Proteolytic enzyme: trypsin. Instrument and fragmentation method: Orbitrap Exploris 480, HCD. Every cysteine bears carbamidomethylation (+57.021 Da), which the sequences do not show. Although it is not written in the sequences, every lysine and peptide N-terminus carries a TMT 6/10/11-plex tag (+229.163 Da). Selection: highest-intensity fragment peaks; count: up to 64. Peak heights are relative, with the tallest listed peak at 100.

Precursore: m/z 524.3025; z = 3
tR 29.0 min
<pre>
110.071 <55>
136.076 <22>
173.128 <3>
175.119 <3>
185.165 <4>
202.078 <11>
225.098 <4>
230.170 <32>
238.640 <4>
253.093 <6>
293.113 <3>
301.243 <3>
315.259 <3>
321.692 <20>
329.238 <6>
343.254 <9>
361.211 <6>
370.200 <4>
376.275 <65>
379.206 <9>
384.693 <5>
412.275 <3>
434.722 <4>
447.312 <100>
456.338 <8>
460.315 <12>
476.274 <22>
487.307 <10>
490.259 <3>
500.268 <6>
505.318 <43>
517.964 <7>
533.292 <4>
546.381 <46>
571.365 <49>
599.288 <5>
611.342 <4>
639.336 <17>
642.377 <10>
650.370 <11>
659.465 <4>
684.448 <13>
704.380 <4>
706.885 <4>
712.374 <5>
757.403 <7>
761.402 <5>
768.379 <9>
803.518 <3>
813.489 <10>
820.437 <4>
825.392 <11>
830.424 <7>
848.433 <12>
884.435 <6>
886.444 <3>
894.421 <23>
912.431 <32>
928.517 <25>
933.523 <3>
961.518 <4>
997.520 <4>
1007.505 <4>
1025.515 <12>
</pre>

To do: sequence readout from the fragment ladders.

Taking the precursor at m/z 524.3025 with its charge of 3+, we get a neutral mass of 1569.886 Da.

y ladder from the C-terminus, baseline water + proton = 19.018:
y1 376.275: +357.257 = K(+229.16)
y2 447.312: +71.037 = A
y3 546.381: +99.069 = V
y4 659.465: +113.084 = L/I
y6 803.518: +144.053 = possibly G + S
Beyond the last y ion, up to the whole peptide (MH+): 767.37 = an unread stretch

Starting from a proton (1.007), the b series reads from the N-terminus:
b1 329.238: +328.231 = V with the terminal +229.16
b2 476.274: +147.036 = M(+15.99)
b3 639.336: +163.062 = Y
b4 768.379: +129.043 = E
b5 825.392: +57.013 = G
b6 912.431: +87.039 = S
b7 1025.515: +113.084 = L/I
From the last b ion up to MH+ less water: 527.37 = an unread stretch

The peptide matched here is VM[Oxidation]YEGSLVAK; its mass is calculated as 1569.884 Da. The ladders do not distinguish L from I.

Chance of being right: 99%
Marked peaks:
imm. Y 136.076
whole tag 230.170
int(YE) 293.113
a1 301.243
b1 329.238
y1 376.275
b2-64 412.275
y2 447.312
b2 476.274
y3 546.381
a3 611.342
b3 639.336
y4 659.465
b4-64 704.380
b5-64 761.402
b4 768.379
y6 803.518
b5 825.392
b6-64 848.433
a6 884.435
b6-18 894.421
b6 912.431
b7-64 961.518
a7 997.520
b7-18 1007.505
b7 1025.515